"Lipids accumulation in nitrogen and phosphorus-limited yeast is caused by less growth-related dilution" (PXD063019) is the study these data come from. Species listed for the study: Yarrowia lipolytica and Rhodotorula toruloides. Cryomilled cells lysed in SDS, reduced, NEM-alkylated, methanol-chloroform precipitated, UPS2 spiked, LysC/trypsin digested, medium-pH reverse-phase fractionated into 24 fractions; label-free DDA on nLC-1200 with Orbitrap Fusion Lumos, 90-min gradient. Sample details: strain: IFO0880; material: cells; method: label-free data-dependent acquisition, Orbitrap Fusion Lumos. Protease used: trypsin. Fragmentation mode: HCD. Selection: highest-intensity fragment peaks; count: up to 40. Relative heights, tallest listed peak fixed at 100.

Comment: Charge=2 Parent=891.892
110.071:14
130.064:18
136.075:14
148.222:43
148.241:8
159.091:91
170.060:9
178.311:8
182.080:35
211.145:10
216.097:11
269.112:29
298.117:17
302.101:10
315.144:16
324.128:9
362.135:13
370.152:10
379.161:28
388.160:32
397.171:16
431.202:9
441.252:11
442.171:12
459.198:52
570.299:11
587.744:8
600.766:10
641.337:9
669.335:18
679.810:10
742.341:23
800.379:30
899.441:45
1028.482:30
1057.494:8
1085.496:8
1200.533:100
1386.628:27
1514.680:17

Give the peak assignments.
182.08 y1, 269.11 y2, 397.17 y3, 388.16 b3, 459.20 b4, 669.34 b6, 800.38 b7, 899.44 b8, 1028.48 b9, 1085.50 b10, 1200.53 b11, 600.77 b11++, 1514.68 b13, 379.16 y3-H2O, 370.15 b3-H2O, 431.20 a4, 641.34 a6, 211.15 internal PL, 216.10 internal QS, 315.14 internal WQ, 441.25 internal PLMV, 110.07 H immonium, 136.08 Y immonium, 159.09 W immonium

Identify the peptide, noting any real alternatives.
#1 YSHAPLMVEGDWQSY, probability 0.99

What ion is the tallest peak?
The peak at m/z 1200.533 comes from b11, that is, the first 11 residues (YSHAPLMVEGD), charge 1+.

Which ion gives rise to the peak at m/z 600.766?
m/z 600.766 is b11++: the first 11 residues (YSHAPLMVEGD), charge 2+.